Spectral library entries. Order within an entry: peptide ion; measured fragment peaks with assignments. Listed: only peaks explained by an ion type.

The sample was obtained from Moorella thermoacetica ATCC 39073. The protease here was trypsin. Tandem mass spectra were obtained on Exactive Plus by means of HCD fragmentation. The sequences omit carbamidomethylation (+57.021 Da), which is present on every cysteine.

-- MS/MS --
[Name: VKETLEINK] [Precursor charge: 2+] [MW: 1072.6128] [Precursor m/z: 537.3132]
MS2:
mass=84.045, height=0.03 = immonium E-H2O
mass=84.081, height=0.21 = immonium K-NH3
mass=86.097, height=0.20 = immonium L/I
mass=102.055, height=0.03 = immonium E
mass=129.102, height=1.00 = y1-H2O+
mass=130.086, height=0.04 = y1-NH3+
mass=147.113, height=0.07 = y1+
mass=228.170, height=0.08 = b2+
mass=244.129, height=0.03 = y2-NH3+
mass=261.156, height=0.11 = y2+
mass=344.181, height=0.03 = int(ETL)
mass=357.213, height=0.05 = b3+
mass=374.240, height=0.06 = y3+
mass=473.221, height=0.05 = int(ETLE)
mass=479.266, height=0.04 = y8-NH3++
mass=487.779, height=0.13 = y8++
mass=503.282, height=0.04 = y4+
mass=717.413, height=0.08 = y6+
mass=828.446, height=0.04 = y7-H2O+
mass=846.456, height=0.20 = y7+
P(correct): 99%

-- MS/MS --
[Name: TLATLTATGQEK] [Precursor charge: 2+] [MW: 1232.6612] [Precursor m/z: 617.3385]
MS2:
mass=86.097, height=0.30 = immonium L/I
mass=101.071, height=0.16 = immonium Q
mass=102.055, height=0.06 = immonium E
mass=129.102, height=0.23 = y1-H2O+
mass=147.113, height=0.06 = y1+
mass=173.092, height=0.08 = int(AT)
mass=187.144, height=1.00 = a2+
mass=215.139, height=0.52 = b2+
mass=268.165, height=0.07 = b3-H2O+
mass=286.176, height=0.12 = b3+
mass=369.214, height=0.10 = b4-H2O+
mass=387.227, height=0.06 = b4+
mass=461.235, height=0.12 = y4+
mass=734.367, height=0.31 = y7+
mass=847.450, height=0.15 = y8+
mass=948.497, height=0.17 = y9+
mass=1001.526, height=0.06 = y10-H2O+
mass=1019.535, height=0.28 = y10+
P(correct): 99%

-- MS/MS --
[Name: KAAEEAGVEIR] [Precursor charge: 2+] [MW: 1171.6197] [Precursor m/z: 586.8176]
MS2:
mass=84.082, height=1.00 = immonium K-NH3
mass=86.097, height=0.31 = immonium L/I
mass=101.108, height=0.09 = a1+
mass=112.087, height=0.08 = immonium R-NH3
mass=115.087, height=0.09 = int(AA-CO)
mass=143.082, height=0.07 = int(AA)
mass=175.119, height=0.37 = y1+
mass=183.112, height=0.08 = b2-NH3+
mass=200.139, height=0.09 = b2+
mass=254.150, height=0.07 = b3-NH3+
mass=271.177, height=0.14 = b3+
mass=288.203, height=0.33 = y2+
mass=573.334, height=0.13 = y5+
mass=644.374, height=0.23 = y6+
mass=773.415, height=0.22 = y7+
mass=902.465, height=0.16 = y8+
mass=973.497, height=0.45 = y9+
mass=1044.533, height=0.43 = y10+
P(correct): 99%

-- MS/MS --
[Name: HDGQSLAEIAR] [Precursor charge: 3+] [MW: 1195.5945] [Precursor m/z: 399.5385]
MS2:
mass=84.045, height=0.10 = immonium E-H2O
mass=86.097, height=1.00 = immonium L/I
mass=102.055, height=0.06 = immonium E
mass=110.071, height=0.14 = immonium H
mass=112.087, height=0.04 = immonium R-NH3
mass=158.092, height=0.04 = y1-NH3+
mass=173.092, height=0.04 = int(AE-CO)
mass=175.119, height=0.25 = y1+
mass=201.087, height=0.04 = int(AE)
mass=229.131, height=0.04 = y2-NH3+
mass=246.156, height=0.10 = y2+
mass=253.093, height=0.08 = b2+
mass=254.100, height=0.06 = b5-H2O++
mass=359.239, height=0.13 = y3+
mass=438.172, height=0.07 = b4+
mass=488.282, height=0.15 = y4+
mass=507.194, height=0.15 = b5-H2O+
mass=525.204, height=0.16 = b5+
mass=559.319, height=0.30 = y5+
P(correct): 99%